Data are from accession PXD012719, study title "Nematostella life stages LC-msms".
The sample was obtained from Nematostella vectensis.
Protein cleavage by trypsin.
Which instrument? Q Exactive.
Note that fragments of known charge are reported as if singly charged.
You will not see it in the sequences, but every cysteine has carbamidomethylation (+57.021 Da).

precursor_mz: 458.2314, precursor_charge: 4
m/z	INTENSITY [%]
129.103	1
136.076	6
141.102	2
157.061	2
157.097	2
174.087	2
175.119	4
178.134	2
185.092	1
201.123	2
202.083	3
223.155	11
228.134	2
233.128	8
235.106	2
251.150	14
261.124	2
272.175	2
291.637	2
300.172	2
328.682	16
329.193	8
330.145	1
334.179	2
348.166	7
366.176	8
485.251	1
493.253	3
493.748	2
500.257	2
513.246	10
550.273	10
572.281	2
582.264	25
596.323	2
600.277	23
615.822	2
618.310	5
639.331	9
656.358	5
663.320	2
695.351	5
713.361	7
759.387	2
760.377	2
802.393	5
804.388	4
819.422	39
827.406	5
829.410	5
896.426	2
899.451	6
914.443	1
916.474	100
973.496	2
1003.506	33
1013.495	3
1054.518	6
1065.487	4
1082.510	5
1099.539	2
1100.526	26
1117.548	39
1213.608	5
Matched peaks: 136.08 -> imm Y, 157.10 -> internal-SP-CO, 174.09 -> internal-NS-CO, 175.12 -> y1, 185.09 -> internal-SP, 201.12 -> internal-SL, 202.08 -> internal-NS, 223.16 -> a2, 228.13 -> internal-LN, 233.13 -> internal-PY-CO, 235.11 -> internal-FS, 251.15 -> b2, 261.12 -> internal-PY, 291.64 -> b5-H2O++, 300.17 -> y6++, 328.68 -> y7++, 329.19 -> y3, 348.17 -> b3-H2O, 366.18 -> b3, 485.25 -> a4, 493.25 -> y10-H2O++, 493.75 -> y10-NH3++, 513.25 -> b4, 550.27 -> y11-H2O++, 572.28 -> a5, 582.26 -> b5-H2O, 600.28 -> b5, 615.82 -> y12++, 639.33 -> y7-NH3, 656.36 -> y7, 695.35 -> b6-H2O, 713.36 -> b6, 802.39 -> y8-NH3, 819.42 -> y8, 827.41 -> b7, 896.43 -> b8-H2O, 899.45 -> y9-NH3, 914.44 -> b8, 916.47 -> y9, 1003.51 -> y10, 1099.54 -> y11-H2O, 1100.53 -> y11-NH3, 1117.55 -> y11, 1213.61 -> y12-NH3
Likeliest peptide: HIDFSLNSPYGGGRPGR (confidence 99%)
Mods: none
Matched intensity: 90%
Cleavages seen: 12 of 16
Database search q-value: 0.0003
Measured neutral mass: 1828.896 Da
Order not fixed by the main ion series: H1-I2, G12-R14, P15-G16